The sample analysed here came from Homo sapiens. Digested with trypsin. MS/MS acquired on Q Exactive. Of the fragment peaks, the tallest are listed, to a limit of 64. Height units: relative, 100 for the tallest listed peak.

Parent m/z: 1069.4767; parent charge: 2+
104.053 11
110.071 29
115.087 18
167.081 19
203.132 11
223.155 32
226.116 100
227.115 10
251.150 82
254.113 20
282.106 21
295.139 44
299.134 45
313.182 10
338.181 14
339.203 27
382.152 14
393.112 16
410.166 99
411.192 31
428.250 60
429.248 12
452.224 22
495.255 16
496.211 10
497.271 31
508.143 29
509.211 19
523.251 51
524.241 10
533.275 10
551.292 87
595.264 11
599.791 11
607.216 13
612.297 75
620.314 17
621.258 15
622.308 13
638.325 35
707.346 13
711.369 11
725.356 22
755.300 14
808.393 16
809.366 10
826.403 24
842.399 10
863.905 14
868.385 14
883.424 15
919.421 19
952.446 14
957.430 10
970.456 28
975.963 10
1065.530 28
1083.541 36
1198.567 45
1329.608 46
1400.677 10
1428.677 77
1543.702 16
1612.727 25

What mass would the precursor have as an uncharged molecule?
From (m/z − 1.00728) × 2 we get 2136.939 Da.

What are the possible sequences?
HLSNVSSTGSIDMVDS[Phospho]PQLA
Certainty: high

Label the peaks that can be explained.
104.053 M immonium
110.071 H immonium
223.155 a2
226.116 int PQ
251.150 b2
338.181 b3
339.203 int PQL
428.250 y4
452.224 b4
497.271 y5-H3PO4
508.143 int DS[Phospho]PQ
551.292 b5
599.791 b12^2
612.297 y6-H3PO4
620.314 b6-H2O
638.325 b6
707.346 b7-H2O
711.369 y7-H3PO4
725.356 b7
808.393 b8-H2O
826.403 b8
842.399 y8-H3PO4
883.424 b9
919.421 b18-H3PO4^2
952.446 b10-H2O
957.430 y9-H3PO4
970.456 b10
975.963 b19-H3PO4^2
1065.530 b11-H2O
1083.541 b11
1198.567 b12
1329.608 b13
1400.677 a14
1428.677 b14
1543.702 b15
1612.727 b16-H3PO4